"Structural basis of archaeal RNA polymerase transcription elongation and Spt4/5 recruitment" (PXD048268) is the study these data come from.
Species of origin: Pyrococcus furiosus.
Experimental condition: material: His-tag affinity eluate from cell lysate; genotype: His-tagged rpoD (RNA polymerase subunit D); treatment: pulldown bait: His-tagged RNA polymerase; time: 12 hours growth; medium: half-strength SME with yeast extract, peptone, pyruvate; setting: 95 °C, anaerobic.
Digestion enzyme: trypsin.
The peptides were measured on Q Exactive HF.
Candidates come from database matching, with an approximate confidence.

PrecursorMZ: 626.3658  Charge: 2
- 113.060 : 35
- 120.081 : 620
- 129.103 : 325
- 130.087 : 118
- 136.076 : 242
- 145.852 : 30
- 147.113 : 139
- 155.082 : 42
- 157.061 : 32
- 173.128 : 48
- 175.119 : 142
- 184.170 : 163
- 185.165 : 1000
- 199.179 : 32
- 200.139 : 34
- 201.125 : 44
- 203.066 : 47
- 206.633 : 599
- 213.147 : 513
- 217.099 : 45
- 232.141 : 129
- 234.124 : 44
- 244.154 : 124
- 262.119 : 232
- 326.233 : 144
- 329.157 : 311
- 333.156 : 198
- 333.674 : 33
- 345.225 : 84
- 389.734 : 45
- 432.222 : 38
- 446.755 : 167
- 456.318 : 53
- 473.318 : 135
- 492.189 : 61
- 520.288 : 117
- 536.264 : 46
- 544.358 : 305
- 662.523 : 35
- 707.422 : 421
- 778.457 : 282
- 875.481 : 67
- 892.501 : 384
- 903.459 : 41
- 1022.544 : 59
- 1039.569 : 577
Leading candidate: LVFNAYAKLGR [high]
Modifications: none; Elemental formula: C59H94N16O14; Error: +2.8 ppm; Cleavages seen: 9 of 10; Measured neutral mass: 1250.717 Da; Residues whose order the peaks leave open: L1-V2
Identified fragments:
- imm F, 120.081
- imm Y, 136.076
- y1, 175.119
- a2, 185.165
- internal AK, 200.139
- y2, 232.141
- internal FN-CO, 234.124
- internal FN, 262.119
- internal FNA, 333.156
- y3, 345.225
- y7++, 389.734
- internal VFNA, 432.222
- y8++, 446.755
- y4, 473.318
- y9++, 520.288
- y5, 544.358
- y6, 707.422
- y7, 778.457
- y8-NH3, 875.481
- y8, 892.501
- y9-NH3, 1022.544
- y9, 1039.569